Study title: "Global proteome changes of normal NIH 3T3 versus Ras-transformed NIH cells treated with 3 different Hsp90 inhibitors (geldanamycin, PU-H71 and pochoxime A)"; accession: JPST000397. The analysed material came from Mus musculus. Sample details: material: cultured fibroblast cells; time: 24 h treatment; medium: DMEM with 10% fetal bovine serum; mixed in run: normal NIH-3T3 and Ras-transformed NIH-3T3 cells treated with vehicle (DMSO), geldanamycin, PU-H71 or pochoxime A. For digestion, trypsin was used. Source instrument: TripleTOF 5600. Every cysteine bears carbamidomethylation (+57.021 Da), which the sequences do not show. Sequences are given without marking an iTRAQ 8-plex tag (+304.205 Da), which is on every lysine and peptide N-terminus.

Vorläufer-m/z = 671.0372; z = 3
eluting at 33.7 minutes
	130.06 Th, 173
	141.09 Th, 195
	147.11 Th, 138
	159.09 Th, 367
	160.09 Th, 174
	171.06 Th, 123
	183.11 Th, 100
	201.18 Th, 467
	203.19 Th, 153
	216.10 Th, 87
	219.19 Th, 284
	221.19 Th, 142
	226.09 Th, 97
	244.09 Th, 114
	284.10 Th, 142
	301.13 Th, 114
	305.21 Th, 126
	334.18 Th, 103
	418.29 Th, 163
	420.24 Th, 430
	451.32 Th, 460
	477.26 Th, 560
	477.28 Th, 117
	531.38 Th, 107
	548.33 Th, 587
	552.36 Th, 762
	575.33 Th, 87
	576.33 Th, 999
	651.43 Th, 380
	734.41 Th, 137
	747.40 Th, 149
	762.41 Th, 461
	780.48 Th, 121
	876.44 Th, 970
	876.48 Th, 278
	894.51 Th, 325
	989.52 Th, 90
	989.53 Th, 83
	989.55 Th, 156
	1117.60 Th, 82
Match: DGVWNLQNEVTK
Chance of being right: 99%
Alternatives: nothing close
PTMs: only the fixed ones
Theoretical neutral mass: 2010.0996 Da
Precursor mass error: -4.9 ppm
Share of listed intensity explained: 63%
Protein match: Pre-mRNA-processing-splicing factor 8 (Prpf8, Q99PV0)
Location: 1211-1222
Measured neutral mass: 2010.090 Da
Order not fixed by the main ion series: none
Labelled peaks: b3 (576.33) | b5 (876.44) | y2 (552.36) | a3 (548.33) | b2 (477.26) | b4 (762.41) | y1 (451.32) | b1 (420.24) | y3 (651.43) | imm(W) (159.09) | y5 (894.51) | a4 (734.41) | y4 (780.48) | b6 (989.53) | b7 (1117.60)